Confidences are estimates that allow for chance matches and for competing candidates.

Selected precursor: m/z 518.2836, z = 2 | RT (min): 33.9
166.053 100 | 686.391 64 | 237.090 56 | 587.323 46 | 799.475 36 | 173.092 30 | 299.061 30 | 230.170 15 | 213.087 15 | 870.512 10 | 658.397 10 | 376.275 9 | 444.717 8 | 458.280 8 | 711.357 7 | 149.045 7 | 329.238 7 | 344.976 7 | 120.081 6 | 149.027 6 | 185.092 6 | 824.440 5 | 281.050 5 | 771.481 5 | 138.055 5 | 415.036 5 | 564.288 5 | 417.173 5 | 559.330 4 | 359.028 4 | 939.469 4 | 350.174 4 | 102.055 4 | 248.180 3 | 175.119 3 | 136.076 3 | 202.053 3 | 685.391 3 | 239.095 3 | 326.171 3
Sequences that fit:
#1 (tmt)-VEEVLAM(ox): 99%
Modified residues: a TMT 6/10/11-plex tag on the N-terminus and oxidation on M7
Elemental formula: C42[13C]4H79N8[15N]O15S
Precursor error: +0.5 ppm
Explained intensity: 71%
Bonds covered: 6 of 6
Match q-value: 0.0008
Measured neutral mass: 1034.553 Da
Order taken from the database: none
Assignments: 102.055 = imm. E, 166.053 = y(1), 173.092 = y(2)-64, 230.170 = whole tag, 237.090 = y(2), 329.238 = b(1), 350.174 = y(3), 458.280 = b(2), 559.330 = a(3), 587.323 = b(3), 658.397 = a(4), 686.391 = b(4), 771.481 = a(5), 799.475 = b(5), 870.512 = b(6)

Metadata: The sample was taken from Oceanidesulfovibrio marinus. The digestion used trypsin. The spectra come from Q Exactive Plus, and fragmentation was by HCD.